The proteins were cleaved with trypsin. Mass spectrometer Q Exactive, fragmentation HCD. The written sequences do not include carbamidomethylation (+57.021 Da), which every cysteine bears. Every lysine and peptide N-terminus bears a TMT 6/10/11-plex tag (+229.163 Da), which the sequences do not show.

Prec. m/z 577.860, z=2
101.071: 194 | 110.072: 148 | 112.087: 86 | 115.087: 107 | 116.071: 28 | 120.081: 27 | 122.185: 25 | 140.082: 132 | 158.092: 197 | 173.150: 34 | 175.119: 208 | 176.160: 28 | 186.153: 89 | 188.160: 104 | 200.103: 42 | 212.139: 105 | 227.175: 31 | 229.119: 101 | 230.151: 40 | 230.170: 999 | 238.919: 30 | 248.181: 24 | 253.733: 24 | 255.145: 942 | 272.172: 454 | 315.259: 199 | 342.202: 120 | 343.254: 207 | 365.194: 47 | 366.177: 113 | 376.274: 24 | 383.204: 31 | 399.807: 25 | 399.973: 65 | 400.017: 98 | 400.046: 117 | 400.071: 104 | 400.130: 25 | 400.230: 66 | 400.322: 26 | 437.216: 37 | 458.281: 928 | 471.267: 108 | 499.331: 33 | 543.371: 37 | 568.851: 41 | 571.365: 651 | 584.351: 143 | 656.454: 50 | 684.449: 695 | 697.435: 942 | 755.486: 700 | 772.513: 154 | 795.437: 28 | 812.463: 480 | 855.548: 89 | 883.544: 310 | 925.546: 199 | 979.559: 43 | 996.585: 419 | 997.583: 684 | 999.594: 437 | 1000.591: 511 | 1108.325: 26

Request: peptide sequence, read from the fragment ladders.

Precursor m/z = 577.860, charge = 2+, neutral mass = 1153.705 Da.

Beginning at water plus a proton (19.018), read the y ions from the C-terminus:
y1 175.119: +156.101 = R
y2 272.172: +97.053 = P
y3 400.230: +128.058 = Q
y4 471.267: +71.037 = A
y5 584.351: +113.084 = L/I
y6 697.435: +113.084 = L/I
y7 812.463: +115.028 = D
Gap from the last y ion to MH+: 342.25 = L/I with the terminal +229.16

From a start of one proton (1.007), the b ions read from the N-terminal end:
b1 343.254: +342.247 = L/I with the terminal +229.16
b2 458.281: +115.027 = D
b3 571.365: +113.084 = L/I
b4 684.449: +113.084 = L/I
b5 755.486: +71.037 = A
b6 883.544: +128.058 = Q
Spacing between the final b ion and MH+ minus water: 253.16 = a gap that could be P + R

The peptide in the match is IDLLAQPR, at 1153.702 Da by calculation. These steps cannot tell L from I.

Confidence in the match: 99%
Assigned peaks: 101.07: imm(Q) | 112.09: imm(R-NH3) | 158.09: y(1)-NH3 | 175.12: y(1) | 200.10: int(AQ) | 227.18: int(LL) | 229.12: int(DL) | 230.17: whole tag | 255.15: y(2)-NH3 | 272.17: y(2) | 315.26: a(1) | 342.20: int(DLL) | 343.25: b(1) | 383.20: y(3)-NH3 | 400.23: y(3) | 458.28: b(2) | 471.27: y(4) | 543.37: a(3) | 568.85: p-H2O^2+ | 571.37: b(3) | 584.35: y(5) | 656.45: a(4) | 684.45: b(4) | 697.44: y(6) | 755.49: b(5) | 795.44: y(7)-NH3 | 812.46: y(7) | 855.55: a(6) | 883.54: b(6)